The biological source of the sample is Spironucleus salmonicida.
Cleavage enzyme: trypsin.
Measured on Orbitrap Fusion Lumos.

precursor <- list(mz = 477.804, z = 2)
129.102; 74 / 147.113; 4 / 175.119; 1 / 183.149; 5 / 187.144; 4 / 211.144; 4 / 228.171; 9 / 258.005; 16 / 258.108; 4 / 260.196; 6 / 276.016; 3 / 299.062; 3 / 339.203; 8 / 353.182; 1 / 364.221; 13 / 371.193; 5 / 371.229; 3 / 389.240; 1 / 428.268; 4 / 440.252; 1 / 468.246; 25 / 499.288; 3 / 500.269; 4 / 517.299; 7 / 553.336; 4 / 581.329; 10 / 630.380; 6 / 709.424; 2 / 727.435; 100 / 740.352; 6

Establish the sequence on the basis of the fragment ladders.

The precursor ion (m/z 477.804, charge 2+) has a neutral mass of 953.593 Da.

y ladder as read from the C-terminus, with water plus a proton (19.018) as the base:
y1 147.113: +128.095 = K
y2 260.196: +113.083 = L/I
y3 389.240: +129.044 = E
y4 517.299: +128.059 = Q
y5 630.380: +113.081 = L/I
y6 727.435: +97.055 = P
Remaining mass between the last y ion and MH+: 227.17 = a gap that could be K + V

These steps get as far as <gap 227.17>PLQELK, leaving the gaps open. Mass does not tell L from I, so L stands for either.

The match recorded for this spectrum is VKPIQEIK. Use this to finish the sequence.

227.17: VK, 227.163 by calculation
The whole peptide comes to 953.591 Da, against 953.593 measured.

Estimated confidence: 0.99
Fragment annotation: 727.435 y(6), 129.102 y(1)-H2O, 468.246 internal-PIQE, 364.221 y(6)^2, 581.329 internal-PIQEI, 228.171 b(2), 339.203 b(6)-H2O^2, 517.299 y(4), 260.196 y(2), 630.380 y(5), 371.193 internal-IQE, 147.113 y(1), 211.144 b(2)-NH3, 258.108 internal-QE, 500.269 y(4)-NH3, 428.268 y(7)^2, 499.288 y(4)-H2O, 371.229 y(3)-H2O, 709.424 y(6)-H2O, 353.182 internal-IQE-H2O, 389.240 y(3)